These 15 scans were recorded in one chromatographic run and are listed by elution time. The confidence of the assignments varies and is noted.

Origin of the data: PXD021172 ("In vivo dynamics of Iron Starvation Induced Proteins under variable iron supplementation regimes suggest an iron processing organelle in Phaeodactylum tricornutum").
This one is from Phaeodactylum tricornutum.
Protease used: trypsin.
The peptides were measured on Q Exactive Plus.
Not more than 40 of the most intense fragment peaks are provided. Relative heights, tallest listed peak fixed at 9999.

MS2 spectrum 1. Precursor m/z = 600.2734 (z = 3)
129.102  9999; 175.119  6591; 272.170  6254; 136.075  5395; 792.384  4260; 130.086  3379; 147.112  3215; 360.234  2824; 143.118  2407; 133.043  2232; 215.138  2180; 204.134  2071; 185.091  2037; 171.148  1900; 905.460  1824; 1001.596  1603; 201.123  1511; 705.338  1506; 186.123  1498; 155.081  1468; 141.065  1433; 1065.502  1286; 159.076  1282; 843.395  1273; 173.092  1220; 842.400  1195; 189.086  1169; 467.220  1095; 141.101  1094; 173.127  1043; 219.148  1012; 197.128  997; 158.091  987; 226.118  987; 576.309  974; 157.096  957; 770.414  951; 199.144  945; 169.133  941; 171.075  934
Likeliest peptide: C[+57.0215]GGSLTSAC[+57.0215]LSETDK[+57.0215]R
Est. probability: 0.35
Peak assignments:
y1	175.12
y2	360.23
y4	576.31
y6	792.38
y7	905.46
y8	1065.50
y1-NH3	158.09
a1	133.04

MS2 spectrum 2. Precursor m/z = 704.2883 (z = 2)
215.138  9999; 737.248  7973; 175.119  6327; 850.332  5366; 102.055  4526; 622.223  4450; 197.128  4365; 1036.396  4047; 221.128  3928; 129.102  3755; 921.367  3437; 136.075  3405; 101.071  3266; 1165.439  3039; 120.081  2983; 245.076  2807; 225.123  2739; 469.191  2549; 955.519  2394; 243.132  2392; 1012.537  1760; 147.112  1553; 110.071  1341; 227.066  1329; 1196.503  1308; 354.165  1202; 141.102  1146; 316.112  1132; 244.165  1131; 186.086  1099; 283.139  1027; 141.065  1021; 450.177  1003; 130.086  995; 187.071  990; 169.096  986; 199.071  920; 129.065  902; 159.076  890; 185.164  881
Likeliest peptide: ELEDALDD[+57.0215]C[+57.0215]DR
Est. probability: 0.70
Alternative assignments: ELEDALDDC[+57.0215]D[+57.0215]R (confidence 0.05)
The doubt is over which residue is modified.
Peak assignments (top candidate):
y1	175.12
y3	450.18
y4	622.22
y5	737.25
y6	850.33
y7	921.37
y8	1036.40
y9	1165.44
b2	243.13
b2-H2O	225.12
b3-H2O	354.17
b4-H2O	469.19
a1	102.06
a2	215.14
int. DA-CO	159.08
int. DA	187.07
int. ED-H2O	227.07
int. ED	245.08
int. EDA	316.11

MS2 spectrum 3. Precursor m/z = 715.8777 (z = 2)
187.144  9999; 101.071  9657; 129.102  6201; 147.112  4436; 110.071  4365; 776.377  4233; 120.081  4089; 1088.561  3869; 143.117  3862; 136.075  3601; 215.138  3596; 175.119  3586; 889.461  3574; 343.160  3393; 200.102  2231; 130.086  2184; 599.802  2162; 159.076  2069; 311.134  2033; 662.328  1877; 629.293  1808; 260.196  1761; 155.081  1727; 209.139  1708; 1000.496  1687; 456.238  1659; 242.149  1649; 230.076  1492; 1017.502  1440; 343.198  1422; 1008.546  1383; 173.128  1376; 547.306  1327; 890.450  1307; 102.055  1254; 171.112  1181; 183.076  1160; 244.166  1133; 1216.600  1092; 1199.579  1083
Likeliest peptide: TLQAQLNDE[+57.0215]TLK
Est. probability: 0.70
Peak assignments:
y1	147.11
y2	260.20
y4	547.31
y5	662.33
y6	776.38
y7	889.46
y8	1017.50
y9	1088.56
y10	1216.60
b2	215.14
b3	343.20
y1-H2O	129.10
y1-NH3	130.09
y8-NH3	1000.50
y10-NH3	1199.58
y10-H2O^2+	599.80
a2	187.14
int. QA	200.10
int. ND	230.08
int. LQ	242.15
int. LND	343.16
imm(Q)	101.07

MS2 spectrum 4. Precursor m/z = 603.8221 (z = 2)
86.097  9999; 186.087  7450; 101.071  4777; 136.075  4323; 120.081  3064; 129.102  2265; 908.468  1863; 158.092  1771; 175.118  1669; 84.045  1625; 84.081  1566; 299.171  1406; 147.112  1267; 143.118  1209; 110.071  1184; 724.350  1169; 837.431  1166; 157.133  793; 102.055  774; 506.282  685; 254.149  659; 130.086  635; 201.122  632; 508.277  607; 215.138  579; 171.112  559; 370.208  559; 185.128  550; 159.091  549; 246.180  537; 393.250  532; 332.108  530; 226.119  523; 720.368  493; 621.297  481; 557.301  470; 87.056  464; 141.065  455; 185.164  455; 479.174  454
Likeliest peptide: [+57.0215]-AGIALTDDFVK
Est. probability: 0.70
Peak assignments:
y1	147.11
y2	246.18
y3	393.25
y4	508.28
y6	724.35
y7	837.43
y8	908.47
b2	186.09
b3	299.17
b4	370.21
y1-H2O	129.10
y1-NH3	130.09
a1	101.07
a2	158.09
int. GI-CO	143.12
int. IA-CO	157.13
int. GI	171.11
int. IA	185.13
int. LT	215.14
int. TDD	332.11
int. TDDF	479.17
imm(K-NH3)	84.08
imm(L/I)	86.10
imm(F)	120.08

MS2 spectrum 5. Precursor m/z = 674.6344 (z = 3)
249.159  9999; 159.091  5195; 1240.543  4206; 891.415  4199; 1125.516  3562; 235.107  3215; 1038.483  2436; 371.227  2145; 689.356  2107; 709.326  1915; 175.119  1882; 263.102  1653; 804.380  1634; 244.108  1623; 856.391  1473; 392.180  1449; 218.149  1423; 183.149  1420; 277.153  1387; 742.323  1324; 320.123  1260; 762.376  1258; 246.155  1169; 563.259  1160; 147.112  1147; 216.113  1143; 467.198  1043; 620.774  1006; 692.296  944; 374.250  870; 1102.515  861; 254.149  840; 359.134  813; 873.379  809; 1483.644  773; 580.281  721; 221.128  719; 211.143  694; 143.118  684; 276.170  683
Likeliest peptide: YIDFGWDSFSDE[+57.0215]EKAR
Est. probability: 0.35
Alternative assignments: YIDFGWDSFSDEE[+57.0215]KAR (confidence 0.35)
The doubt is over which residue is modified.
Peak assignments (top candidate):
y1	175.12
y2	246.16
y3	374.25
y5	689.36
y6	804.38
y7	891.42
y8	1038.48
y9	1125.52
y9^2+	563.26
y10	1240.54
y10^2+	620.77
y12	1483.64
y12^2+	742.32
y14^2+	873.38
b2	277.15
b3	392.18
a2	249.16
int. GW-CO	216.11
int. SF	235.11
int. GW	244.11
int. DF	263.10
int. DFG	320.12
int. GWD	359.13
imm(W)	159.09

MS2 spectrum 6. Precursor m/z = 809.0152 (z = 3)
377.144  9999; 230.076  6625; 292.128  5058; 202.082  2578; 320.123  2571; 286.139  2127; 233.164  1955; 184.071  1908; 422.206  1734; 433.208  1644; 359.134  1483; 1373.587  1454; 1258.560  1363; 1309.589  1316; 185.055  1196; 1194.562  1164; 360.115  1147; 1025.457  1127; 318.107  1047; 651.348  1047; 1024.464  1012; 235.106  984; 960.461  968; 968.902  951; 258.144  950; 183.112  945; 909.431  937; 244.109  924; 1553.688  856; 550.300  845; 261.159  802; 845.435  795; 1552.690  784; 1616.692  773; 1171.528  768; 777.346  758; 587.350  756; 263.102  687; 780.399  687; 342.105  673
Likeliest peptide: NDFID[+57.0215]FGWDSFDEETKM[+15.9949]QK
Est. probability: 0.70
Peak assignments:
y3	422.21
y4	550.30
y5	651.35
y7	909.43
y8	1024.46
y9	1171.53
y10	1258.56
y11	1373.59
y13	1616.69
b2	230.08
b3	377.14
y2-NH3	258.14
y5-CH4SO	587.35
y7-CH4SO	845.44
y8-CH4SO	960.46
y10-CH4SO	1194.56
y11-CH4SO	1309.59
y13-CH4SO	1552.69
b3-H2O	359.13
b3-NH3	360.12
a2	202.08
int. FI-CO	233.16
int. SF	235.11
int. GW	244.11
int. FI	261.16
int. DF	263.10
int. ID[+57.0215]	286.14
int. D[+57.0215]F-CO	292.13
int. D[+57.0215]F	320.12
int. FID[+57.0215]	433.21
y13-CH4SO 13C	1553.69

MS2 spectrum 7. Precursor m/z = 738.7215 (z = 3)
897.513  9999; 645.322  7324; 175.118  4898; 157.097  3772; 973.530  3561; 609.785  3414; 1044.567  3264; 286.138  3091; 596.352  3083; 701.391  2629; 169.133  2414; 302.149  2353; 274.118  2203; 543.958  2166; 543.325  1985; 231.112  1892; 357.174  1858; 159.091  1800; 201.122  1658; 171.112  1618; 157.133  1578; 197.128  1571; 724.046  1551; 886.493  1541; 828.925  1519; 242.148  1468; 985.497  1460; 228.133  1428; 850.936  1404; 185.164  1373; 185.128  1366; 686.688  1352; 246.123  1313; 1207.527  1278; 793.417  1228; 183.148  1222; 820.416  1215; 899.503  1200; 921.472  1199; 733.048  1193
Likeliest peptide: GVEAIDLGTPINVPVGTPTLGR + a potassium ion in place of a proton (+37.956 Da) (site open)
Est. probability: 0.40
Peak assignments:
y1	175.12
y5	543.33
y7	701.39
y9	897.51
y20^3+	686.69
b2	157.10
b3	286.14
b4	357.17
prec-NH3^3+	733.05

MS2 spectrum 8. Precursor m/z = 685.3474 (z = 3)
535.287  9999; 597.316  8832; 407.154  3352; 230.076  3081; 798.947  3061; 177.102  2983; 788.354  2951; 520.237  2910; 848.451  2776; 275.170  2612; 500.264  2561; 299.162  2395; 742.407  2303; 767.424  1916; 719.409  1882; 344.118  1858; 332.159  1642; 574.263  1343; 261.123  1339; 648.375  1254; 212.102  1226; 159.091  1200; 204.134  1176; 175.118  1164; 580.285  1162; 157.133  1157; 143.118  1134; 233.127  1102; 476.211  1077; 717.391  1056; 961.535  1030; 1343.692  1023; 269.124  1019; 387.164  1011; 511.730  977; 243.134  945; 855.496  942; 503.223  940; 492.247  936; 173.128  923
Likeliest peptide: [+57.0215]-FSDIPNGYAAIEAIPYAGK
Est. probability: 0.60
Alternative assignments: FSD[+57.0215]IPNGYAAIEAIPYAGK (confidence 0.10)
The doubt is over which residue is modified.
Peak assignments (top candidate):
y2	204.13
y3	275.17
y5	535.29
y6	648.38
y7	719.41
y8	848.45
y9	961.54
b3	407.15
b4	520.24
b7	788.35
a1	177.10
a4	492.25
int. PN	212.10
int. PY-CO	233.13
int. IE	243.13
int. PY	261.12
int. PNG	269.12
int. PYA	332.16
int. PNGYA	503.22
int. PNGYAA	574.26

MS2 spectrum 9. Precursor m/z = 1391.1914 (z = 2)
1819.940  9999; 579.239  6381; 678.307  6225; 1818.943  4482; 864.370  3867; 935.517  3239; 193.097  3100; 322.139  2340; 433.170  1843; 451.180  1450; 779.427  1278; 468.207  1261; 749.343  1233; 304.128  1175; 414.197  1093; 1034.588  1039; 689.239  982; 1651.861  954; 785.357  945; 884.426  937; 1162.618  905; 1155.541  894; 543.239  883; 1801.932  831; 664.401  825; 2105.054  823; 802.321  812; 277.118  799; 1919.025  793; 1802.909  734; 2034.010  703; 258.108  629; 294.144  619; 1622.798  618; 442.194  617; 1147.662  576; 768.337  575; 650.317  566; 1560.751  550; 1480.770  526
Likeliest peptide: [+57.0215]-YTEQVADVPAGNTC[+57.0215]ALVGVDQYLLK
Est. probability: 0.75
Peak assignments:
y5	664.40
y6	779.43
y8	935.52
y9	1034.59
y10	1147.66
y17	1818.94
b2	322.14
b3	451.18
b4	579.24
b5	678.31
b6	749.34
b7	864.37
b2-H2O	304.13
b3-H2O	433.17
a1	193.10
a2	294.14
a5	650.32
int. EQ	258.11
int. QVAD	414.20

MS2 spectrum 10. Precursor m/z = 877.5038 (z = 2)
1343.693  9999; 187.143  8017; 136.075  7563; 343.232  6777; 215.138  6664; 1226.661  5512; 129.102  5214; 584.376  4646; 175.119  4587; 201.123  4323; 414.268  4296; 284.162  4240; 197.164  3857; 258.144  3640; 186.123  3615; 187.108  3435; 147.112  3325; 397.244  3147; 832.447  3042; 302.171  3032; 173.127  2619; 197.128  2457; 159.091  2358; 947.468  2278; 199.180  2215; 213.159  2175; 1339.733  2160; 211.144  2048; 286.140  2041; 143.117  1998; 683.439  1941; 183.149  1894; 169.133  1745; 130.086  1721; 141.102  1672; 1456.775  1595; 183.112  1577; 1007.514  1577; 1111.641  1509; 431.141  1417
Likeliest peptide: TLSLLDE[+57.0215]ELVGLAPVK
Est. probability: 0.35
Alternative assignments: TLSLLDEE[+57.0215]LVGLAPVK (confidence 0.35)
The doubt is over which residue is modified.
Peak assignments (top candidate):
y1	147.11
y3	343.23
y4	414.27
y6	584.38
y7	683.44
y10	1111.64
y11	1226.66
y12	1339.73
b2	215.14
b3	302.17
y1-H2O	129.10
y1-NH3	130.09
b2-H2O	197.13
b3-H2O	284.16
b4-H2O	397.24
a2	187.14
int. LS-CO	173.13
int. LS-H2O	183.11
int. LS	201.12
int. LV	213.16
int. DE[+57.0215]E	431.14

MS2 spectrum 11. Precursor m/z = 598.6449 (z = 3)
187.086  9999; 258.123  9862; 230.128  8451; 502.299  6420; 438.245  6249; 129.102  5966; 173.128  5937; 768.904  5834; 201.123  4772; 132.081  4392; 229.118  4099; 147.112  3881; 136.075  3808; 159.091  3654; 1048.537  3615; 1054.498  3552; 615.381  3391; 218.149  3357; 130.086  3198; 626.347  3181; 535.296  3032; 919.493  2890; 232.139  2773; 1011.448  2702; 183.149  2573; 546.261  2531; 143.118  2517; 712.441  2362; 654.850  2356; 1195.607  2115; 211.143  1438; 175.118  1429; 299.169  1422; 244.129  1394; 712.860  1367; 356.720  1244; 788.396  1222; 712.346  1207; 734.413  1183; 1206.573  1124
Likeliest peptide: AWIDLFENAPIGGGLAK plus a sodium ion in place of a proton (+21.982 Da), site not determined
Est. probability: 0.90
Peak assignments:
y1	147.11
y2	218.15
y6	502.30
y7	615.38
y8	712.44
y8^2+	356.72
y11	1048.54
y12	1195.61
y13^2+	654.85
y15^2+	768.90
b2	258.12
b8	1011.45
y1-H2O	129.10
y1-NH3	130.09
y2-NH3	201.12
a2	230.13
int. PI-CO	183.15
int. PI	211.14
int. ID	229.12
int. GGLA	299.17
imm(W)	159.09

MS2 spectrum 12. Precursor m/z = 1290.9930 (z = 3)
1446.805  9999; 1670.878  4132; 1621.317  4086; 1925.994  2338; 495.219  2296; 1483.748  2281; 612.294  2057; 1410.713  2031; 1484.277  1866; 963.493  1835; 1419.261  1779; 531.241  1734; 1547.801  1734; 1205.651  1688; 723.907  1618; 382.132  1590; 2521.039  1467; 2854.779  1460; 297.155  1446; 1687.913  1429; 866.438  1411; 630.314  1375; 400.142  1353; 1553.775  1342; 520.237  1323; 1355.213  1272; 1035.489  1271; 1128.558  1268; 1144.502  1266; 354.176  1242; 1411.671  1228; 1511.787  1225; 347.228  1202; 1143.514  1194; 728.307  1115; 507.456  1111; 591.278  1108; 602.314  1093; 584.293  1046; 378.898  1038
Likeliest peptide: SEGGSIVFQEQEGIDYAATTVQ[+0.9840]LPGGERVPFLFTVK
Est. probability: 0.70
Peak assignments:
y3	347.23
y13	1446.81
y13^2+	723.91
y22^2+	1205.65
y25^2+	1355.21
y26^2+	1419.26
y27^2+	1483.75
y28^2+	1547.80
y29^2+	1621.32
y30^2+	1670.88
b6	531.24
b7	630.31
y26-NH3^2+	1410.71
b5-H2O	400.14
b7-H2O	612.29
a7	602.31

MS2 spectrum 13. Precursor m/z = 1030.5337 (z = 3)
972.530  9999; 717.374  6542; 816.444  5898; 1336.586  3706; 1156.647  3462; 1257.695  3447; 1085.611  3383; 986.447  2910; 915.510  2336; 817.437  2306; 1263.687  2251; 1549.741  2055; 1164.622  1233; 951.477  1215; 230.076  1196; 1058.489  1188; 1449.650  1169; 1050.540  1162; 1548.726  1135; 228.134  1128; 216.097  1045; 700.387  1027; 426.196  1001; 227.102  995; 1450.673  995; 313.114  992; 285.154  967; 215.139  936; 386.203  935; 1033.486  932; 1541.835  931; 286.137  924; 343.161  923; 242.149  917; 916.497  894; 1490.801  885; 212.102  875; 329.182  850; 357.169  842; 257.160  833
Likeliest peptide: SKIEEINDEYDLVGGGLTALGVVGD[+57.0215]LVEK
Est. probability: 0.20
Alternative assignments: SKIEEINDEYDLVGGGLTALGVVGDLVE[+57.0215]K (confidence 0.15)
The doubt is over which residue is modified.
Peak assignments (top candidate):
y6	717.37
y7	816.44
y8	915.51
y9	972.53
y10	1085.61
y11	1156.65
y12	1257.70
y16	1541.84
b6	700.39
b9	1058.49
b11	1336.59
b12	1449.65
b13	1548.73
b5-H2O^2+	285.15
b20-H2O^2+	1050.54
int. LT	215.14
int. IN	228.13
int. ND	230.08
int. ALG	242.15
int. D[+57.0215]L	286.14
int. GGLT	329.18
int. IND	343.16
b13 13C	1549.74

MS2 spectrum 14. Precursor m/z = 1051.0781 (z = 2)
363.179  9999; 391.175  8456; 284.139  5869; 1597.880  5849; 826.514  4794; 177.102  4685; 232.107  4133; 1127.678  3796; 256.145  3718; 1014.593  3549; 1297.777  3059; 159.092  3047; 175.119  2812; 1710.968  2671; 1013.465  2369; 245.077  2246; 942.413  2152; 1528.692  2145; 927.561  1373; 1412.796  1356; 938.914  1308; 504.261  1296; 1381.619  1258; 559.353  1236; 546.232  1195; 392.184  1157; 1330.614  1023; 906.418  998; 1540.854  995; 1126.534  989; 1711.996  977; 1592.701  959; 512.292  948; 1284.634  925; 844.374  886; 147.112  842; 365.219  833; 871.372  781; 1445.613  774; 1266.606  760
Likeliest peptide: [+57.0215]-FWIGQDGLLSTPAVSAIIR
Est. probability: 0.65
Peak assignments:
y1	175.12
y5	559.35
y8	826.51
y9	927.56
y10	1014.59
y11	1127.68
y13	1297.78
y14	1412.80
y15	1540.85
y16	1597.88
y17	1710.97
b2	391.18
b3	504.26
b7-NH3	844.37
a1	177.10
a2	363.18
imm(W)	159.09

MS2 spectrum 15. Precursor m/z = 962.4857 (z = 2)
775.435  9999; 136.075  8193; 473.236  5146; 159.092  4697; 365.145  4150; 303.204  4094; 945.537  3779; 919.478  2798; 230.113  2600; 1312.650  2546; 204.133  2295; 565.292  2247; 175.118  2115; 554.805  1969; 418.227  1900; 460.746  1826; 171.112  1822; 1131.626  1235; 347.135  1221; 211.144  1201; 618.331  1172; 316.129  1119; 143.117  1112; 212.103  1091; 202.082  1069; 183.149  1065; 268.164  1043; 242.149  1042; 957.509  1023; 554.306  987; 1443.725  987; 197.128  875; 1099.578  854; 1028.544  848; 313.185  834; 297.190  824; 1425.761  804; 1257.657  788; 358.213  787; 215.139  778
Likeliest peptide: none found